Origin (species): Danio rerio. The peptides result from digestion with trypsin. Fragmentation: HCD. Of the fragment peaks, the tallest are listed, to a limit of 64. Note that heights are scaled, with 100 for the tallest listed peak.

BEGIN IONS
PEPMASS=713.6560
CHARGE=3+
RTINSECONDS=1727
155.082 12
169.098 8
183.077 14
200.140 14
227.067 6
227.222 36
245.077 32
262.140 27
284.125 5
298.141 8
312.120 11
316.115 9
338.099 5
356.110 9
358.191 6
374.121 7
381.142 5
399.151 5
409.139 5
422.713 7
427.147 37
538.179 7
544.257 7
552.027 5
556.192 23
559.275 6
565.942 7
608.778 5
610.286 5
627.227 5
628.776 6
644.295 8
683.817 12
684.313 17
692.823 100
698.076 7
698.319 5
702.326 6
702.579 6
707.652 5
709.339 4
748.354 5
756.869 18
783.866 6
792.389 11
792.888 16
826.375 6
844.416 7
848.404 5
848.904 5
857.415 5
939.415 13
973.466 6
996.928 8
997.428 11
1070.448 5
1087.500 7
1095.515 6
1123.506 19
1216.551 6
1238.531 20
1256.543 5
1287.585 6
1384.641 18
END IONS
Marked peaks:
y2 262.140
y5 559.275
y6++ 358.191
y7 844.416
y7++ 422.713
y8 973.466
y9 1087.500
y9++ 544.257
y10 1216.551
y10++ 608.778
y11 1287.585
y11++ 644.295
y12 1384.641
y12++ 692.823
y13++ 756.869
y14++ 792.389
b2 183.077
b3 312.120
b4 427.147
b5 556.192
b6 627.227
b17++ 939.415
b18++ 996.928
y12-H2O++ 683.817
y12-NH3++ 684.313
y13-NH3++ 748.354
y15-NH3++ 848.404
b4-H2O 409.139
b5-H2O 538.179
a2 155.082
a3 284.125
a4 399.151
prec-H2O+++ 707.652
int(PA) 169.098
int(AK) 200.140
int(ED-H2O) 227.067
int(ED) 245.077
int(PAE) 298.141
int(AED) 316.115
int(EDE-H2O) 356.110
int(EDE) 374.121
y14++ isotope 792.888
y15-NH3++ isotope 848.904
b18++ isotope 997.428
Suggested sequence: (pyro)-QAEDEAKPAENEERPAEDK [99%]
Mods: cyclisation to pyroglutamate on the N-terminus
Elemental formula: C87H135N25O38
Theoretical neutral mass: 2137.9400 Da
Share of listed intensity explained: 77%
Protein: Nuclear autoantigenic sperm protein (nasp, F1QNE0)
Organism: Danio rerio